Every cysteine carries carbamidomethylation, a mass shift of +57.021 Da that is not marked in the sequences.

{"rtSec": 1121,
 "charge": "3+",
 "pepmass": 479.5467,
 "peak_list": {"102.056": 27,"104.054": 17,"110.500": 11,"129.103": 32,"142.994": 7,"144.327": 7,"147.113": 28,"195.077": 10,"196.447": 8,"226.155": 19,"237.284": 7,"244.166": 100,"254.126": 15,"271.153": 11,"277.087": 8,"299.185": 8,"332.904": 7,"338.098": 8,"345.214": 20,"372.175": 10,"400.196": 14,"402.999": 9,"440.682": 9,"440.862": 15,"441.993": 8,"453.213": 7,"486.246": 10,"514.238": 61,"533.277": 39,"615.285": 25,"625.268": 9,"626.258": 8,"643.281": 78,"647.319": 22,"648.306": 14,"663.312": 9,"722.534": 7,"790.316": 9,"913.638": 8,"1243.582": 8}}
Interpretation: NRENEM(ox)NGMTPK
Conf.: 99%
Next best: none found
PTMs: oxidation on M6; Elemental formula: C55H93N19O22S2; Calculated monoisotopic mass: 1435.6184 Da; Mass error: -0.1 ppm; Share of listed intensity explained: 76%; Bond coverage: 9 of 11; From protein: Signal transducer and activator of transcription (STAT1, A0A671XHP9)
Fragment ions: 102.056 is imm. E, 104.054 is imm. M, 129.103 is y(1)-H2O, 147.113 is y(1), 226.155 is y(2)-H2O, 244.166 is y(2), 254.126 is b(2)-NH3, 271.153 is b(2), 277.087 is int(EM(ox)), 345.214 is y(3), 400.196 is b(3), 486.246 is a(4), 514.238 is b(4), 533.277 is y(5), 615.285 is a(5), 625.268 is b(5)-H2O, 626.258 is b(5)-NH3, 643.281 is b(5), 647.319 is y(6), 790.316 is b(6)

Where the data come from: The sample is from Sparus aurata. Conditions of this sample: material: skin mucus; treatment: hypoxia. The protease used was trypsin. Spectra were acquired on Q Exactive.